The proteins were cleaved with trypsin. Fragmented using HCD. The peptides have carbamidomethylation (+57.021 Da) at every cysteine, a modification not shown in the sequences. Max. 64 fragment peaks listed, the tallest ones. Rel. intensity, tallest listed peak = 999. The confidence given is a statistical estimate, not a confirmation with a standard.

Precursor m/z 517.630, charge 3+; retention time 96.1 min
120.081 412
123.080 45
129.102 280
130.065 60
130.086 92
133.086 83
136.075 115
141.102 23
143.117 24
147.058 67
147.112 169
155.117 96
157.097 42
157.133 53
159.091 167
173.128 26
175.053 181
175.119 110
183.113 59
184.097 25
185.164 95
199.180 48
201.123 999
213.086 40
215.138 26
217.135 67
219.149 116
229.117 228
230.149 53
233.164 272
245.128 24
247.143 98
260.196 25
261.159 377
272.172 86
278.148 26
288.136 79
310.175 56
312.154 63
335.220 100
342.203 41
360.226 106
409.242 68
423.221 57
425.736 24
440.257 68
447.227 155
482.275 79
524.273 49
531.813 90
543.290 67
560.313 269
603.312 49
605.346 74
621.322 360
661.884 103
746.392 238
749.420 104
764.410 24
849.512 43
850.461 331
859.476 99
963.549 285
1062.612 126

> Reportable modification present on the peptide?
Affirmative: deamidation on N1.

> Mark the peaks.
y1 (147.112), y2 (310.175), y3 (409.242), y4 (524.273), y5 (621.322), y6 (749.420), y7 (850.461), y7++ (425.736), y8 (963.549), y8++ (482.275), y9 (1062.612), y9++ (531.813), y10++ (605.346), y11++ (661.884), b2 (229.117), b3 (342.203), y1-H2O (129.102), y1-NH3 (130.086), y5-H2O (603.312), a2 (201.123), internal-PD (213.086), internal-IT (215.138), internal-FV-CO (219.149), internal-TK (230.149), internal-LF-CO (233.164), internal-FV (247.143), internal-LF (261.159), internal-PDV (312.154), internal-LFV (360.226), Imm-F (120.081), Imm-Y (136.075)

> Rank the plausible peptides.
  N(deam)ILFVITKPDVYK (0.99)

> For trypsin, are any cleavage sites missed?
No.

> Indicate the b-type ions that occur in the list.
b2 and b3.

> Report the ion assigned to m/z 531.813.
Identity of m/z 531.813: y9++ - the last 9 residues (VITKPDVYK), charge 2+.